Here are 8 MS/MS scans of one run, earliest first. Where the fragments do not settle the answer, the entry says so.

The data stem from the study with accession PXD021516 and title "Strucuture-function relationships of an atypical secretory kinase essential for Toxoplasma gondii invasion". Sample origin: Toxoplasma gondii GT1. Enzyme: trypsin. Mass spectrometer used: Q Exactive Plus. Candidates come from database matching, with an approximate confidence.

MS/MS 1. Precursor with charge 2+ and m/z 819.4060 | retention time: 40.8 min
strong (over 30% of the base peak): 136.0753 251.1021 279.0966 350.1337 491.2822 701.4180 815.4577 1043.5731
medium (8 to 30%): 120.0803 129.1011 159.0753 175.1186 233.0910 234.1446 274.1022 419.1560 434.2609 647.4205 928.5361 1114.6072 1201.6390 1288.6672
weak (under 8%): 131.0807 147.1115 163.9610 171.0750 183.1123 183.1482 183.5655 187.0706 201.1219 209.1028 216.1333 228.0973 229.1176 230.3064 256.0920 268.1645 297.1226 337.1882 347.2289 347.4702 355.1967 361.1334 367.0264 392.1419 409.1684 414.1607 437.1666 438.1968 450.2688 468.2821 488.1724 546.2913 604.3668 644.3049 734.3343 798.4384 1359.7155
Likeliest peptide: YDASSADLNPIGSISK
Confidence: confident, 99%
Modified residues: none | Calculated monoisotopic mass: 1636.7944 Da | Neutral mass: 1636.797 Da | Residues the ladder does not order: Y1-D2
Peaks accounted for: 147.1115 y1+ | 234.1446 y2+ | 347.2289 y3+ | 434.2609 y4+ | 491.2822 y5+ | 604.3668 y6+ | 701.4180 y7+ | 815.4577 y8+ | 928.5361 y9+ | 1043.5731 y10+ | 1114.6072 y11+ | 1201.6390 y12+ | 1288.6672 y13+ | 1359.7155 y14+ | 279.0966 b2+ | 350.1337 b3+ | 437.1666 b4+ | 129.1011 y1-H2O+ | 216.1333 y2-H2O+ | 798.4384 y8-NH3+ | 419.1560 b4-H2O+ | 251.1021 a2+ | 409.1684 a4+ | 131.0807 int AS-CO | 159.0753 int AS | 183.1123 int SI-H2O | 187.0706 int DA | 201.1219 int SI | 229.1176 int DL | 256.0920 int DAS-H2O | 268.1645 int PIG | 274.1022 int DAS | 355.1967 int PIGS | 361.1334 int DASS | 468.2821 int PIGSI | 136.0753 imm. Y

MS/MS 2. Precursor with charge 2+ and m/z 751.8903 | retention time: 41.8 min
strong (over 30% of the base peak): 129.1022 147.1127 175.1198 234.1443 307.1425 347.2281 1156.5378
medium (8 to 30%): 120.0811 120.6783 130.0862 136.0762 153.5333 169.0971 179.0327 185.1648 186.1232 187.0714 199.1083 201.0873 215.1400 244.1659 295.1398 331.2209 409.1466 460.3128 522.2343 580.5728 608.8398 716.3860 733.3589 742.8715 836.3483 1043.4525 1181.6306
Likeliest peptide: GGGDGKEELAELLSK
Confidence: probable, 90%
Modified residues: none | Calculated monoisotopic mass: 1501.7624 Da | Neutral mass: 1501.766 Da | Residues the ladder does not order: G1-D4, G5-E11
Peaks accounted for: 147.1127 y1+ | 234.1443 y2+ | 347.2281 y3+ | 460.3128 y4+ | 608.8398 y11++ | 1043.4525 b11+ | 522.2343 b11++ | 1156.5378 b12+ | 129.1022 y1-H2O+ | 130.0862 y1-NH3+ | 742.8715 precursor-H2O++ | 186.1232 int GK | 201.0873 int AE

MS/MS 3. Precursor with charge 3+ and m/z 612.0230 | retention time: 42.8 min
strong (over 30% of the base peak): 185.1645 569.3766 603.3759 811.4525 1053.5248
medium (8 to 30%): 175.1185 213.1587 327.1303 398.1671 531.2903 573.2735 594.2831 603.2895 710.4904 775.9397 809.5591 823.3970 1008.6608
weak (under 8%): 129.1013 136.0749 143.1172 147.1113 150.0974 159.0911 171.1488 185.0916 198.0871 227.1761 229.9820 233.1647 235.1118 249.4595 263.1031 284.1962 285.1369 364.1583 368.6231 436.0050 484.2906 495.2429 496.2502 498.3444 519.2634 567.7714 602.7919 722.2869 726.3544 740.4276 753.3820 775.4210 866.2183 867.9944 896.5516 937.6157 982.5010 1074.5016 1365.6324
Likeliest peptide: VIAATNRPDVLDPALLR
Confidence: probable, 90%
Modified residues: none | Calculated monoisotopic mass: 1833.0472 Da | Neutral mass: 1833.047 Da | Residues the ladder does not order: A4-D9, V10-D12, P13-L16
Peaks accounted for: 175.1185 y1+ | 569.3766 y5+ | 896.5516 y8+ | 775.9397 y14++ | 811.4525 y15++ | 867.9944 y16++ | 213.1587 b2+ | 284.1962 b3+ | 185.1645 a2+ | 227.1761 int LL

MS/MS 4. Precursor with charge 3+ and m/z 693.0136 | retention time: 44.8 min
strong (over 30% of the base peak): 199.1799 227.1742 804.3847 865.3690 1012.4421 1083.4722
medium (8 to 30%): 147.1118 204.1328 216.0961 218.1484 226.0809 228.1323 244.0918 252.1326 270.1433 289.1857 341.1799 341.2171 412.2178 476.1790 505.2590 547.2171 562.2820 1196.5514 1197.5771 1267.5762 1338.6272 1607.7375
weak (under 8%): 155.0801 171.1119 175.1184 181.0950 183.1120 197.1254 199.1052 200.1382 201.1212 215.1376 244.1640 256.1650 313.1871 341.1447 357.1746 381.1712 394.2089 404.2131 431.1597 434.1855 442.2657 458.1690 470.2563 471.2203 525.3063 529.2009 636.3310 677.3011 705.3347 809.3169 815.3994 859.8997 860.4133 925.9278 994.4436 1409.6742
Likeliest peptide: IINEPTAAALAFGMDKDDGK
Confidence: confident, 99%
Modified residues: none | Calculated monoisotopic mass: 2076.0198 Da | Neutral mass: 2076.019 Da | Residues the ladder does not order: P5-T6, G13-M14
Peaks accounted for: 147.1118 y1+ | 204.1328 y2+ | 434.1855 y4+ | 562.2820 y5+ | 677.3011 y6+ | 865.3690 y8+ | 1012.4421 y9+ | 1083.4722 y10+ | 1196.5514 y11+ | 1267.5762 y12+ | 1338.6272 y13+ | 1409.6742 y14+ | 705.3347 y14++ | 804.3847 y16++ | 925.9278 y18++ | 227.1742 b2+ | 341.2171 b3+ | 470.2563 b4+ | 859.8997 y17-H2O++ | 199.1799 a2+ | 442.2657 a4+ | 171.1119 int PT-CO | 181.0950 int PT-H2O | 199.1052 int PT | 200.1382 int IN-CO | 216.0961 int NE-CO | 226.0809 int NE-H2O | 228.1323 int IN | 244.0918 int NE | 252.1326 int PTA-H2O | 256.1650 int AAL | 270.1433 int PTA | 341.1447 int NEP | 341.1799 int PTAA | 357.1746 int INE | 412.2178 int PTAAA

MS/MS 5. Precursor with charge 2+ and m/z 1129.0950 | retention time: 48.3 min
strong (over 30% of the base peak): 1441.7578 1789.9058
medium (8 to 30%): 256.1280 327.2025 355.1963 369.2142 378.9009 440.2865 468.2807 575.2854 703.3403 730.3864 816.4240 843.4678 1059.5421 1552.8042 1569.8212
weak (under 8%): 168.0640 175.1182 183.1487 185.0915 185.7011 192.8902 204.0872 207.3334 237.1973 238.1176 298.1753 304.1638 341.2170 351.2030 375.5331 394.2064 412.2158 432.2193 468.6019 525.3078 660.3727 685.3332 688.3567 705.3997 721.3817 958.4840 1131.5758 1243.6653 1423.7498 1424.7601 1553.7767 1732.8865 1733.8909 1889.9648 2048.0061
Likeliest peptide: IPSAVGYQPTLATDLGQLQER
Confidence: confident, 99%
Modified residues: none | Calculated monoisotopic mass: 2256.1750 Da | Neutral mass: 2256.175 Da | Residues the ladder does not order: I1-S3, P9-T10, L11-A12, G16-L18
Peaks accounted for: 175.1182 y1+ | 304.1638 y2+ | 432.2193 y3+ | 730.3864 y6+ | 843.4678 y7+ | 958.4840 y8+ | 1059.5421 y9+ | 1243.6653 y11+ | 1441.7578 y13+ | 721.3817 y13++ | 1569.8212 y14+ | 1732.8865 y15+ | 1789.9058 y16+ | 298.1753 b3+ | 369.2142 b4+ | 468.2807 b5+ | 525.3078 b6+ | 688.3567 b7+ | 816.4240 b8+ | 1423.7498 y13-H2O+ | 1552.8042 y14-NH3+ | 351.2030 b4-H2O+ | 183.1487 a2+ | 341.2170 a4+ | 440.2865 a5+ | 660.3727 a7+ | 185.0915 int PS | 238.1176 int PSA-H2O | 256.1280 int PSA | 355.1963 int PSAV | 412.2158 int PSAVG | 575.2854 int PSAVGY | 1424.7601 y13-H2O+ iso1 | 1733.8909 y15+ iso1

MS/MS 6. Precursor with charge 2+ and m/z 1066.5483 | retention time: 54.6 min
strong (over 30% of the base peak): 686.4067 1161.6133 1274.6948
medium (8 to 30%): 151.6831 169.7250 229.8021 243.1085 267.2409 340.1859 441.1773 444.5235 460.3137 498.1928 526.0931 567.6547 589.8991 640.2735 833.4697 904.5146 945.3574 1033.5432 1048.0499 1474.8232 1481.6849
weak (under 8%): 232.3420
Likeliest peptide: EGGQSGAASILGAEAFPELLSK
Confidence: probable, 90%
Modified residues: none | Calculated monoisotopic mass: 2131.0797 Da | Neutral mass: 2131.082 Da | Residues the ladder does not order: E1-A8, S9-I10, G12-A13, P17-E18, L19-K22
Peaks accounted for: 460.3137 y4+ | 686.4067 y6+ | 833.4697 y7+ | 904.5146 y8+ | 1033.5432 y9+ | 1161.6133 y11+ | 1274.6948 y12+ | 1474.8232 y14+ | 441.1773 b5-H2O+ | 498.1928 b6-H2O+ | 640.2735 b8-H2O+ | 243.1085 int GGQ | 340.1859 int PEL

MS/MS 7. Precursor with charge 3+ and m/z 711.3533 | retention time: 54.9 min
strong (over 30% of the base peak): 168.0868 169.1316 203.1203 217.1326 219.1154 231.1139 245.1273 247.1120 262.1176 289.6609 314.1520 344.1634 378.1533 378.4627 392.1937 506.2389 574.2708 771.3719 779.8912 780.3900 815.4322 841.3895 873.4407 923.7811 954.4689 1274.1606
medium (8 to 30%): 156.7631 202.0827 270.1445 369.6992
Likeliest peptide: MVM[+15.9949]PVPFFNVINGGSHAGNK
Confidence: possible, 50%
Other candidates: M[+15.9949]VMPVPFFNVINGGSHAGNK (possible, 40%)
Neutral mass: 2131.038 Da
Peaks accounted for, taking the likeliest candidate: 841.3895 y9+ | 954.4689 y10+ | 779.8912 y15++ | 231.1139 b2+ | 378.1533 b3+ | 574.2708 b5+ | 771.3719 y15-NH3++ | 314.1520 b3-CH4SO+ | 203.1203 a2+ | 202.0827 int GGS | 344.1634 int VM[+15.9949]P | 392.1937 int PFF | 506.2389 int PFFN | 780.3900 y15++ iso1

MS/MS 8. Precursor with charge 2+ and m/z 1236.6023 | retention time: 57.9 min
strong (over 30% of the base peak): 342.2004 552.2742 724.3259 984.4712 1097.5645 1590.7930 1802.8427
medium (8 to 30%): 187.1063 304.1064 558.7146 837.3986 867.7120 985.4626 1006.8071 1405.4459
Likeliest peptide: LLDVGGDPDTTQYLFLGDYVDR
Confidence: probable, 90%
Modified residues: none | Calculated monoisotopic mass: 2471.1856 Da | Neutral mass: 2471.190 Da | Residues the ladder does not order: L1-D3, V4-D7, P8-D9, T10-Y13, G17-D18, Y19-R22
Peaks accounted for: 552.2742 y4+ | 724.3259 y6+ | 837.3986 y7+ | 984.4712 y8+ | 1097.5645 y9+ | 1590.7930 y13+ | 1802.8427 y15+ | 342.2004 b3+